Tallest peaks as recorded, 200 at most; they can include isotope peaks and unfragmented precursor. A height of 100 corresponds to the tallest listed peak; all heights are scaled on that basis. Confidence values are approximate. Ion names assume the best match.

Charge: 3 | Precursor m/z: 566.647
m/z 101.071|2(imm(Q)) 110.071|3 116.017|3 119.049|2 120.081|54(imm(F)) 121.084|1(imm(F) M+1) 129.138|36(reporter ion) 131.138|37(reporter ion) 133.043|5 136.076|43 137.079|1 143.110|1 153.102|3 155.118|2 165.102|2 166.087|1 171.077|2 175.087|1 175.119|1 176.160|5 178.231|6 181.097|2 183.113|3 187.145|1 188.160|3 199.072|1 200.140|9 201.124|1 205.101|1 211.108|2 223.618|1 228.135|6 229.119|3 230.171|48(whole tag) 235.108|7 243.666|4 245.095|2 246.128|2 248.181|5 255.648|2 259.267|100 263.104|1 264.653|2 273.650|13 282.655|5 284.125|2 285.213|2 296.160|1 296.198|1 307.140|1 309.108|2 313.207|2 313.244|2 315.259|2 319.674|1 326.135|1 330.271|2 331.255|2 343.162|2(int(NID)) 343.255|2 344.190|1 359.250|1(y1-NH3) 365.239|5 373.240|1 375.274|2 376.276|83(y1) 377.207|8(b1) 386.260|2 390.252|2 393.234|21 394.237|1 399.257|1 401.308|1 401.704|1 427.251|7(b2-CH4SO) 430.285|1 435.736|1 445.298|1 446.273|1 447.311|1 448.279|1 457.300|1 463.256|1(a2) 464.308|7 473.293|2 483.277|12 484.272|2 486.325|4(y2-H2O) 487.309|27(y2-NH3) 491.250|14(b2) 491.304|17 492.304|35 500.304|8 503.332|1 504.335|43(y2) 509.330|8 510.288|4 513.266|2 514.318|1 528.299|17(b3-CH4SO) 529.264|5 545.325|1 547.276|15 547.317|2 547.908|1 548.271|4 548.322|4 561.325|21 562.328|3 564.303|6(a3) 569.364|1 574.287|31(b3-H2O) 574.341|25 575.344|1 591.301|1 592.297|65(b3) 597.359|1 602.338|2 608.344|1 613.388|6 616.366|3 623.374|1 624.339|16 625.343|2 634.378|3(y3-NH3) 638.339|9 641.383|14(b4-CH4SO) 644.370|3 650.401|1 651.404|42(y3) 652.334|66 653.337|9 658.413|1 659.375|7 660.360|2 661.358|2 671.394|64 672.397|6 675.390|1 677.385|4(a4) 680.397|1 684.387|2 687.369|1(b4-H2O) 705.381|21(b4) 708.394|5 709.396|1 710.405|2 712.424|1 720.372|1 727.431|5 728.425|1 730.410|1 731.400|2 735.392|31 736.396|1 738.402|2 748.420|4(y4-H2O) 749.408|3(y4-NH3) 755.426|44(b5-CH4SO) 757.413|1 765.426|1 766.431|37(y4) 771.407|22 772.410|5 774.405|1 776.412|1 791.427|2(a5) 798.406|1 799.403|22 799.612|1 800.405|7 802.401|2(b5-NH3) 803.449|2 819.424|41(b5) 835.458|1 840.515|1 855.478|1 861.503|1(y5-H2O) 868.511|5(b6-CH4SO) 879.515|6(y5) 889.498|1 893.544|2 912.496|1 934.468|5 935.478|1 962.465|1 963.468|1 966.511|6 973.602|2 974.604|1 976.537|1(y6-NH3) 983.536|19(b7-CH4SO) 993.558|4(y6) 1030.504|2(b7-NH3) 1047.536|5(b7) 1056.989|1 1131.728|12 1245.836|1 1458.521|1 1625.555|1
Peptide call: [TMT6plex]-M[Oxidation]NTLNIDFQK[TMT6plex]
Confidence: near certain
Modifications: a TMT 6/10/11-plex tag on the N-terminus, oxidation on M1 and a TMT 6/10/11-plex tag on K10
Calculated mass: 1696.9224 Da
Bonds covered: 9 of 9
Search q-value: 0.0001
Observed mass: 1696.919 Da

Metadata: The sample derives from Bacillus subtilis PY79. The sample: strain: PY79; material: mature spores; extract: high pH reversed-phase peptide fraction; fraction: 5. Peptides were produced with trypsin as the protease. The experiment used Orbitrap Fusion as its mass spectrometer.